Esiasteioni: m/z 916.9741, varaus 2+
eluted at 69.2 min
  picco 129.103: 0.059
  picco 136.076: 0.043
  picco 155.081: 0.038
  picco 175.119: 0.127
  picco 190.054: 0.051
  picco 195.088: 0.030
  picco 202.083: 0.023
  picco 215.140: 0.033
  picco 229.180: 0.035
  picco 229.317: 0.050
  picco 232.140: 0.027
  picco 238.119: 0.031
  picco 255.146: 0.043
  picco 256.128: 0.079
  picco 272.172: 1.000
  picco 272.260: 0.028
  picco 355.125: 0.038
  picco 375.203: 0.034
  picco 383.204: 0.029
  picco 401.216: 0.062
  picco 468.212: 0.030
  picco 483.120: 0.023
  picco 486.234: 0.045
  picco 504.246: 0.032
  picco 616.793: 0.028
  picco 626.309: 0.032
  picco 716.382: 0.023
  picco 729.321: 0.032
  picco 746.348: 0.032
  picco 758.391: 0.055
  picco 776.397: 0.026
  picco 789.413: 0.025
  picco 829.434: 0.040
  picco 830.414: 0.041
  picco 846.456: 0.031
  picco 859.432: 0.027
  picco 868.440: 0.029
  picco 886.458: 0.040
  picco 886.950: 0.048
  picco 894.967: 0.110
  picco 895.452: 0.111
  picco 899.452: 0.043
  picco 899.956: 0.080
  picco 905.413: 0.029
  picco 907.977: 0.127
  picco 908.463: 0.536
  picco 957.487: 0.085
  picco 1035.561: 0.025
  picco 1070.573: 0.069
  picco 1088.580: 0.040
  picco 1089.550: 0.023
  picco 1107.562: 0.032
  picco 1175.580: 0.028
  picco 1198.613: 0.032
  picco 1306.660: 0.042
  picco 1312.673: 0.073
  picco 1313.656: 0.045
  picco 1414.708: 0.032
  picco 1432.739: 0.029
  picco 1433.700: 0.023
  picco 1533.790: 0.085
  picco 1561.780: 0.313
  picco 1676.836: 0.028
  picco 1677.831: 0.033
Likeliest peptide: PGTFTNQIQAAFREPR, 99%
Calculated mass: 1831.9329 Da
Precursor mass error: +0.4 ppm
Share of listed intensity explained: 68%
Observed mass: 1831.934 Da
Stretches of unproven order: F4-T5, N6-Q7, A10-R13
Identified fragments: 155.081 b2+ | 175.119 y1+ | 238.119 b3-H2O+ | 255.146 y2-NH3+ | 256.128 b3+ | 272.172 y2+ | 383.204 y3-H2O+ | 401.216 y3+ | 486.234 b5-H2O+ | 504.246 b5+ | 729.321 b7-NH3+ | 746.348 b7+ | 758.391 y6-NH3+ | 789.413 y13++ | 829.434 y7-NH3+ | 846.456 y7+ | 859.432 b8+ | 868.440 y15++ | 907.977 prec-H2O++ | 908.463 prec-NH3++ | 957.487 y8-NH3+ | 1070.573 y9-NH3+ | 1312.673 y11-NH3+ | 1414.708 b13-H2O+ | 1432.739 b13+ | 1533.790 a14+ | 1561.780 b14+

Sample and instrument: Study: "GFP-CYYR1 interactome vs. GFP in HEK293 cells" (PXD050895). Sample source (organism): Homo sapiens. Sample conditions: strain: HEK293; material: cell lysate; extract: GFP-Trap affinity pull-down. Cleavage enzyme: trypsin. Spectra were acquired by HCD fragmentation; the instrument was Q Exactive HF-X.